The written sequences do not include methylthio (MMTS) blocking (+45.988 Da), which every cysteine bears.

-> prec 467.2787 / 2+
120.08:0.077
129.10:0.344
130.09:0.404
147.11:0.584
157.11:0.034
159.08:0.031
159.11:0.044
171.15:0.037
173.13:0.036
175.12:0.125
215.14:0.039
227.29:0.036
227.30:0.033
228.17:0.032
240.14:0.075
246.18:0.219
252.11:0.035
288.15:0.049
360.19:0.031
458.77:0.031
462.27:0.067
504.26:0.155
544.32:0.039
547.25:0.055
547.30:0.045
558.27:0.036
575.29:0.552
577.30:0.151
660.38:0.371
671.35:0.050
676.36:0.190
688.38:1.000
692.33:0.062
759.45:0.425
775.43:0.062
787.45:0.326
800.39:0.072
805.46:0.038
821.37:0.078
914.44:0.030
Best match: RFAEALVK
Reliability: 0.95
Next best: nothing close
Mods: none
Elemental formula: C43H72N12O11
Monoisotopic mass: 932.5444 Da
Intensity explained: 77%
Bonds covered: 4 of 7
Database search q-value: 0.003
Precursor neutral mass: 932.543 Da
Order not fixed by the main ion series: R1-E4
Labelled peaks:
m/z 147.11: y1 +K
m/z 246.18: y2 +V
m/z 504.26: b4
m/z 575.29: b5 +A
m/z 288.15: b5²⁺
m/z 688.38: b6 +L
m/z 787.45: b7 +V
m/z 129.10: y1-H2O
m/z 130.09: y1-NH3
m/z 228.17: y2-H2O
m/z 558.27: b5-NH3
m/z 671.35: b6-NH3
m/z 547.30: a5
m/z 660.38: a6
m/z 759.45: a7
m/z 458.77: precursor-NH3²⁺
m/z 120.08: F immonium

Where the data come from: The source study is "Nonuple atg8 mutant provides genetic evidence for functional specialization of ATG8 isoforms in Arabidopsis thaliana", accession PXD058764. Biological source: Arabidopsis thaliana. Sample details: strain: Col-0; material: seedlings, 7-day-old; extract: streptavidin pull-down of biotinylated proteins, on-bead trypsin digest. Protease: trypsin. The instrument was Orbitrap Exploris 480, and the fragmentation method was HCD.